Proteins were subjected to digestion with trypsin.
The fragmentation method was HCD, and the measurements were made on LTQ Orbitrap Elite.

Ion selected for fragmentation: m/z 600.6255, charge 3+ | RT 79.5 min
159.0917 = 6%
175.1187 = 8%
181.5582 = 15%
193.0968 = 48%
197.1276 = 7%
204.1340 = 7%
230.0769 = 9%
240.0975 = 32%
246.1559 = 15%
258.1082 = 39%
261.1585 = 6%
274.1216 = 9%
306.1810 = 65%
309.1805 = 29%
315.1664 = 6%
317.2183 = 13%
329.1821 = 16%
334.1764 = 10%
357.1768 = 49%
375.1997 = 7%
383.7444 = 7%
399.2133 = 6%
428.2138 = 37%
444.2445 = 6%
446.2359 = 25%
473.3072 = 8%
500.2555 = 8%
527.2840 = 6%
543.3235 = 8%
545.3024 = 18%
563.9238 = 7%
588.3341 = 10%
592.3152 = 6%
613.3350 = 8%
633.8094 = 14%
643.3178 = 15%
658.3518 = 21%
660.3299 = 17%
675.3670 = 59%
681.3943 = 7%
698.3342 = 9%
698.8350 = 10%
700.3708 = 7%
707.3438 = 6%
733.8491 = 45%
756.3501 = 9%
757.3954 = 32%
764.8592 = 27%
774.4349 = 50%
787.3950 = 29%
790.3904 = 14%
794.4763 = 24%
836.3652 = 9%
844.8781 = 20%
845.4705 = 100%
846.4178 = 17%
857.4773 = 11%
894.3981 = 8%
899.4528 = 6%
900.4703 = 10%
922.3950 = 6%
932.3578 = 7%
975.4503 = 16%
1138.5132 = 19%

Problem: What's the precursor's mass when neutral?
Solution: 1798.855 Da, the result of (m/z minus 1.00728) times 3.

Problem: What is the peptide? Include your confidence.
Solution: [Carbamidomethyl]-YLAEKYEWDVAEAR (prob. 0.85)

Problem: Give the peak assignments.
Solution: {"306.18": "a2", "193.10": "a1", "733.85": "y12²⁺", "446.24": "y4", "1138.51": "y9", "545.30": "y5", "846.42": "y7", "660.33": "y6", "329.18": "int AEK", "975.45": "y8", "246.16": "y2", "790.39": "y13²⁺", "633.81": "y10²⁺", "698.84": "y11²⁺+i", "334.18": "b2", "698.33": "y11²⁺", "175.12": "y1", "375.20": "y3", "159.09": "imm W"}

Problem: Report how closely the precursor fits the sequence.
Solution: m/z calculated: 600.6248. Resulting error: +1.1 ppm.

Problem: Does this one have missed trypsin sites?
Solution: 1, namely after K5.